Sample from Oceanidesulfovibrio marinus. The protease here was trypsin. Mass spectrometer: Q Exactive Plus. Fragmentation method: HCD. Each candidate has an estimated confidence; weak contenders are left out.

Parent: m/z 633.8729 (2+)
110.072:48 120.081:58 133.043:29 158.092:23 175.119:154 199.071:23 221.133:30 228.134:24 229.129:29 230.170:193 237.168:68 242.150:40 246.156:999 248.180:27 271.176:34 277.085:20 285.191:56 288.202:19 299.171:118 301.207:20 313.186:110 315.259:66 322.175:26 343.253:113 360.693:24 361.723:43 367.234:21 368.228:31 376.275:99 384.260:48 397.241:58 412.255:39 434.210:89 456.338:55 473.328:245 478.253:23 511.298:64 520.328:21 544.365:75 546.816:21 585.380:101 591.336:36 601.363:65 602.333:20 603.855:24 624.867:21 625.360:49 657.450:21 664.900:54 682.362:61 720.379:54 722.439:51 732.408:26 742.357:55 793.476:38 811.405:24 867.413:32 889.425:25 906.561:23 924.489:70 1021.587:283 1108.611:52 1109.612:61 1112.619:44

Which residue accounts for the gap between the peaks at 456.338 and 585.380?
With a residue mass of 129.043, glutamate (E) matches the gap of 129.042.

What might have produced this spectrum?
[+229.1629]-ILEHALDAR
Probability correct: 99%
Other candidates: none in contention

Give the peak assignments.
immonium H (110.07); y1-NH3 (158.09); y1 (175.12); y2-NH3 (229.13); tag ion (230.17); y2 (246.16); a1 (315.26); b1 (343.25); b4++ (361.72); b5++ (397.24); b2 (456.34); b7++ (511.30); b8++ (546.82); b3 (585.38); precursor-H2O++ (624.87); precursor-NH3++ (625.36); y6 (682.36); b4 (722.44); b5 (793.48); y7 (811.41); b6 (906.56); y8 (924.49); b7 (1021.59)
Further peaks fit a co-eluting peptide: [+229.1629]-TM[+15.9949]LEM[+15.9949]C[+57.0215]SEIAPK[+229.1629] (3+), giving y1 (376.28); y2 (473.33); b2 (478.25); y3 (544.37); b3 (591.34); y4 (657.45); b4 (720.38); b5 (867.41)